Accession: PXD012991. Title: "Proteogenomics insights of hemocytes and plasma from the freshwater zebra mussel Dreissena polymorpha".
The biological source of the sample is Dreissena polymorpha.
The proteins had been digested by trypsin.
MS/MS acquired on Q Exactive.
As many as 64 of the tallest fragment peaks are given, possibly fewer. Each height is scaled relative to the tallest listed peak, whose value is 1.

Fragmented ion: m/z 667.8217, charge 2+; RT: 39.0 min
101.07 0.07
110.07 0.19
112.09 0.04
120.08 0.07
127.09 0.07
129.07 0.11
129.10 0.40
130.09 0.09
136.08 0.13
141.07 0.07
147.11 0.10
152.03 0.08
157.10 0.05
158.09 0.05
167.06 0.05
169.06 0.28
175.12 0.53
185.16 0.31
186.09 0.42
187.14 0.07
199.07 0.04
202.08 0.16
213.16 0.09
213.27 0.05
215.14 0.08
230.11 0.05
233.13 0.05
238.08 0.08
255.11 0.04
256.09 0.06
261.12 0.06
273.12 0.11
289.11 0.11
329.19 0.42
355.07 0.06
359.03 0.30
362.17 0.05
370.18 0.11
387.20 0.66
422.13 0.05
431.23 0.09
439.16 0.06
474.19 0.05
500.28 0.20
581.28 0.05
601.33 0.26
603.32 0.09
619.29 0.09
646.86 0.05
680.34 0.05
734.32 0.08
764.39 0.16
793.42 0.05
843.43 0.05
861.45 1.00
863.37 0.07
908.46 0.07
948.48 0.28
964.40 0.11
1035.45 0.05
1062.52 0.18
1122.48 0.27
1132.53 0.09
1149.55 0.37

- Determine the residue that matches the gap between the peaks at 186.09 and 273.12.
  The two peaks differ by 87.03; this matches serine (S), residue mass 87.03.

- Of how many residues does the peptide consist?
  12 residues.

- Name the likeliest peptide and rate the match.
  GQSNSPYTLPDR
Confidence: 0.99

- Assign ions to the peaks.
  [(101.07, "immonium Q"), (112.09, "immonium R-NH3"), (136.08, "immonium Y"), (158.09, "a2"), (169.06, "b2-NH3"), (175.12, "y1"), (186.09, "b2"), (187.14, "int. TL-CO"), (202.08, "int. SN"), (215.14, "int. TL"), (233.13, "int. PY-CO"), (255.11, "b3-H2O"), (256.09, "b3-NH3"), (261.12, "int. PY"), (273.12, "b3"), (289.11, "int. SNS"), (362.17, "int. PYT"), (370.18, "y3-NH3"), (387.20, "y3"), (474.19, "b5"), (500.28, "y4"), (601.33, "y5"), (764.39, "y6"), (843.43, "y7-H2O"), (861.45, "y7"), (948.48, "y8"), (1062.52, "y9"), (1132.53, "y10-NH3"), (1149.55, "y10")]

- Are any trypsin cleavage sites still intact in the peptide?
  Zero missed sites.

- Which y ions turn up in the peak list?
  y1, y3, y4, y5, y6, y7, y8, y9 and y10.

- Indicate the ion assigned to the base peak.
  m/z 861.45 is y7: the last 7 residues (PYTLPDR), charge 1+.